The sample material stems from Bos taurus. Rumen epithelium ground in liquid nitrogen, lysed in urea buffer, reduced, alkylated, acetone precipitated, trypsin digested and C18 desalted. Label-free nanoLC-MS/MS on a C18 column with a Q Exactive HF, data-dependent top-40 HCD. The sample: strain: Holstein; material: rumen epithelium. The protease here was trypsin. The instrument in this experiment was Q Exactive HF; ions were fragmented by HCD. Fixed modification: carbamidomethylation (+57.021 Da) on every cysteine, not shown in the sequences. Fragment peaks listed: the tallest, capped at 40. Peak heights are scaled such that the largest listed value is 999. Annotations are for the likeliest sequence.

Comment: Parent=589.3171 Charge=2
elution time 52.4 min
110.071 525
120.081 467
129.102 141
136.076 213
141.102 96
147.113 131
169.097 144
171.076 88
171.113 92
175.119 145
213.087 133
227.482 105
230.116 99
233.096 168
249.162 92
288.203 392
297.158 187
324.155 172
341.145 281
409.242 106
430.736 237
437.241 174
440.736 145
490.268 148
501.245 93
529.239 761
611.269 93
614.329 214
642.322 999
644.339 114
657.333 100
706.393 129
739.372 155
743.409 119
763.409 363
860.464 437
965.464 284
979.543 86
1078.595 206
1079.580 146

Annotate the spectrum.
* 120.081 = F immonium
* 171.113 = b2
* 175.119 = y1
* 288.203 = y2
* 430.736 = y8 2+
* 706.393 = y6
* 763.409 = y7
* 860.464 = y8

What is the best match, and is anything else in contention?
LGFPGGFVDLR
Probability: 0.90
Other contenders: none in contention

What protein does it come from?
U8 snoRNA-decapping enzyme (NUDT16, A1A4Q9), residues 55 to 65.